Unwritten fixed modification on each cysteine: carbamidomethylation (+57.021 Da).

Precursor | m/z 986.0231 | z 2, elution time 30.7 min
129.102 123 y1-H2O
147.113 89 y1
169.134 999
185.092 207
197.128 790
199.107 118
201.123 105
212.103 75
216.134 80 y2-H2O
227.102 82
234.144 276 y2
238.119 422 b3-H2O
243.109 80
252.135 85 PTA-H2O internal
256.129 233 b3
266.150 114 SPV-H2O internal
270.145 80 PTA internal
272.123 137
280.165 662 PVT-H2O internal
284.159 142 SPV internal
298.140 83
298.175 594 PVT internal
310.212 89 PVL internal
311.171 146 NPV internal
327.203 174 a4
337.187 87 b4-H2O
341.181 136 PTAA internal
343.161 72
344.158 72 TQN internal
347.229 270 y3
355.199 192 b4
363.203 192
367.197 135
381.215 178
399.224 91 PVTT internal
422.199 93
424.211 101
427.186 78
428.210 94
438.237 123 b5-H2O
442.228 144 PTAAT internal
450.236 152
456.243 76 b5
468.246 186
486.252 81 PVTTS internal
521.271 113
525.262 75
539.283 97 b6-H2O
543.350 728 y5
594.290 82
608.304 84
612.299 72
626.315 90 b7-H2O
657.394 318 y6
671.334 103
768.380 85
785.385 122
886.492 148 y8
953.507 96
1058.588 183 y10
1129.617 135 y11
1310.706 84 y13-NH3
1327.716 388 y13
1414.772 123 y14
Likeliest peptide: ASPVTTSPTAATTQNPVLSK
Match confidence: 0.99
Not ruled out: none
Modifications: none; Theoretical neutral mass: 1970.0320 Da; Error: -0.2 ppm; Explained intensity: 59%; Cleavages seen: 13 of 19; Residues the ladder does not order: A1-P3, P8-T9, A11-T12, T13-Q14, P16-V17

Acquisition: Spectra were acquired by HCD fragmentation. The sample consists of synthetic peptides.